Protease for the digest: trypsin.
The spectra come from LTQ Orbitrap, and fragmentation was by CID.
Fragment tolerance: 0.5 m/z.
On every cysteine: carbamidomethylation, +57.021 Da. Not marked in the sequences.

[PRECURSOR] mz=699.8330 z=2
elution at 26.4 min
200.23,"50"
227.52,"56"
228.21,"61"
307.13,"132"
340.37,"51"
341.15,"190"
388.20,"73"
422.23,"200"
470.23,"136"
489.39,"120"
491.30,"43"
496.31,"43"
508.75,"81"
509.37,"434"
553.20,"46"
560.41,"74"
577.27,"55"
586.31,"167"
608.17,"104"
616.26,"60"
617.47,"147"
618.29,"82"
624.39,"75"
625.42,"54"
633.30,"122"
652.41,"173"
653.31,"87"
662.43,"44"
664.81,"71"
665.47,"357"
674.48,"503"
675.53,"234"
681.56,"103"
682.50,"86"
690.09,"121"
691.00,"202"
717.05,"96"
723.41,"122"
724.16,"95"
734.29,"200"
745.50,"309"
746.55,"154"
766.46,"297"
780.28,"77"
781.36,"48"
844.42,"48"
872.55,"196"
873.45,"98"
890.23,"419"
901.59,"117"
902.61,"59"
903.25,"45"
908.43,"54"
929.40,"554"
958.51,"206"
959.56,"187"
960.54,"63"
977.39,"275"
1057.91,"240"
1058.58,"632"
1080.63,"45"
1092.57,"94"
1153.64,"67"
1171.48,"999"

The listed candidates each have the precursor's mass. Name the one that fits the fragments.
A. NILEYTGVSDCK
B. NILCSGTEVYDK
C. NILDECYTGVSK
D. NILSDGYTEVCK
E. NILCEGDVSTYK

A, i.e. NILEYTGVSDCK. In terms of matched b and y ions, the counts are 18 for A, 7 for B, 8 for C, 7 for D and 6 for E.

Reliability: secure, 99%
Fragment annotation:
307.13,y2
422.23,y3
509.37,y4
608.17,y5
665.47,y6
766.46,y7
929.40,y8
1058.58,y9
1171.48,y10
586.31,y10(2+)
228.21,b2
341.15,b3
470.23,b4
633.30,b5
734.29,b6
890.23,b8
977.39,b9
1092.57,b10
491.30,y4-H2O
1153.64,y10-H2O
577.27,y10-H2O(2+)
616.26,b5-NH3
872.55,b8-H2O
200.23,a2
691.00,prec-H2O(2+)